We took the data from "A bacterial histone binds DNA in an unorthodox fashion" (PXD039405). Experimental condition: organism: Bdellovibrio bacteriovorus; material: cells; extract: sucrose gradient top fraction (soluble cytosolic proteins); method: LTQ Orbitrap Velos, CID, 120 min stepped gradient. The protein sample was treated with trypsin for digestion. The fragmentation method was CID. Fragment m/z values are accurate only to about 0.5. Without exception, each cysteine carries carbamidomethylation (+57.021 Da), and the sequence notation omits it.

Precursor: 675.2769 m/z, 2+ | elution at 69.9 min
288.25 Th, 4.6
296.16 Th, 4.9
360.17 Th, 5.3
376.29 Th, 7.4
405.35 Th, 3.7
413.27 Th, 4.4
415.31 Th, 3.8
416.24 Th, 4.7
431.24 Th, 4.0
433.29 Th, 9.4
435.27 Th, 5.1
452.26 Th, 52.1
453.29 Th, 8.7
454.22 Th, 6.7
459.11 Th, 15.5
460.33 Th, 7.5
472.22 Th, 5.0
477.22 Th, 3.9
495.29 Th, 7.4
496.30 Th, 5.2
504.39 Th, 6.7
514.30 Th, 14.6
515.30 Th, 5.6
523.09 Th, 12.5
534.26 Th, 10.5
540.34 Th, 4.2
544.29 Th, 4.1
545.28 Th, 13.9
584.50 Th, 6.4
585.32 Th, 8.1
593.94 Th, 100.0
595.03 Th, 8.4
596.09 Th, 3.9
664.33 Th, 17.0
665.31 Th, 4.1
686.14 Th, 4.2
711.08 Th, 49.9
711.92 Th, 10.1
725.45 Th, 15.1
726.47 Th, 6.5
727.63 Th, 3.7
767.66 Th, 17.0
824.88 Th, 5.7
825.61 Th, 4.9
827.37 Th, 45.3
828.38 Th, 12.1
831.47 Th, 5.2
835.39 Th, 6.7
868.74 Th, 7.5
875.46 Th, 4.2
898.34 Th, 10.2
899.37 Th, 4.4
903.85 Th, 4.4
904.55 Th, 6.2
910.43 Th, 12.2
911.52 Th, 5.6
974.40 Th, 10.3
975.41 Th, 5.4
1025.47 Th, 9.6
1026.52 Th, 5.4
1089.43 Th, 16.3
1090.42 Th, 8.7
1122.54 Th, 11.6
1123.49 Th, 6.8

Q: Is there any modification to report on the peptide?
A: The answer is yes: oxidation on M4.

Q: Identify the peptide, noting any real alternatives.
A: {"YPDM[Oxidation]YPDNYR": 0.99}

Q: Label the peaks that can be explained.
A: [(452.26, "y(3) +NYR"), (664.33, "y(5) +PD"), (827.37, "y(6) +Y"), (974.40, "y(7) +M[Oxidation]"), (1089.43, "y(8) +D"), (545.28, "y(8)++"), (593.94, "y(9)++ +P"), (376.29, "b(3) +YPD"), (523.09, "b(4) +M[Oxidation]"), (686.14, "b(5) +Y"), (898.34, "b(7) +PD"), (435.27, "y(3)-NH3"), (453.29, "y(3) M+1"), (665.31, "y(5) M+1"), (828.38, "y(6) M+1"), (899.37, "b(7) M+1"), (975.41, "y(7) M+1"), (1090.42, "y(8) M+1")]

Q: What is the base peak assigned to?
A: m/z 593.94 represents y(9)++, namely the last 9 residues (PDMYPDNYR), charge 2+.

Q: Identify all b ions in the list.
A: b3, b4, b5 and b7.

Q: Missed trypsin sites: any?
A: The peptide contains none.